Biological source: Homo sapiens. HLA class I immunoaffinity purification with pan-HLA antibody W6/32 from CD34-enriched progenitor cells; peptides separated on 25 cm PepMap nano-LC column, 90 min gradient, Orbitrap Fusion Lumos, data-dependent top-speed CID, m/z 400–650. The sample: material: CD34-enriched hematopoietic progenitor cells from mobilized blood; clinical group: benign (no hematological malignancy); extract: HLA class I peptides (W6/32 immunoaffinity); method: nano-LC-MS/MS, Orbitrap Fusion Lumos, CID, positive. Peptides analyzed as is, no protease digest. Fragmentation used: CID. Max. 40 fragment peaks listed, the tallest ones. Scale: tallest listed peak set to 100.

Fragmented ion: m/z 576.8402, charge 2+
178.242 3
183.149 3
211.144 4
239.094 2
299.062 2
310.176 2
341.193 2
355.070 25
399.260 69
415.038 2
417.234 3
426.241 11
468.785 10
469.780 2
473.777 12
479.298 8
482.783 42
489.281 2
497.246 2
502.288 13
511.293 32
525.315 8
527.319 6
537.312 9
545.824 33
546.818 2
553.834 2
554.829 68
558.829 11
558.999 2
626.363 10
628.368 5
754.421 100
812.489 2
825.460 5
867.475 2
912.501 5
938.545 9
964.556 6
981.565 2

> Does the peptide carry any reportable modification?
No reportable modification.

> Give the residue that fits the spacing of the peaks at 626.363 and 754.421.
Gap of 128.058 observed, consistent with residue mass 128.059 for glutamine (Q).

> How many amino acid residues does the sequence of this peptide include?
The peptide has 11 residues.

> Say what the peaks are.
399.260 = y4, 527.319 = y5 +Q, 628.368 = y6 +T, 812.489 = y8 +AL, 341.193 = b3 +SPR, 525.315 = b5 +AL, 626.363 = b6 +T, 754.421 = b7 +Q, 426.241 = b8++ +P, 964.556 = b9 +L, 482.783 = b9++, 511.293 = b10++ +G, 417.234 = b8-H2O++, 473.777 = b9-H2O++, 502.288 = b10-H2O++, 183.149 = internal-PL-CO, 211.144 = internal-PL

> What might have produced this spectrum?
  SPRALTQPLGL (firm, 99%)

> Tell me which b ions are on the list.
b3, b5, b6, b7, b8, b9 and b10.

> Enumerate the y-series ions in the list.
y4, y5, y6 and y8.

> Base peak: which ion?
m/z 754.421 is labelled b7, which refers to the first 7 residues (SPRALTQ), charge 1+.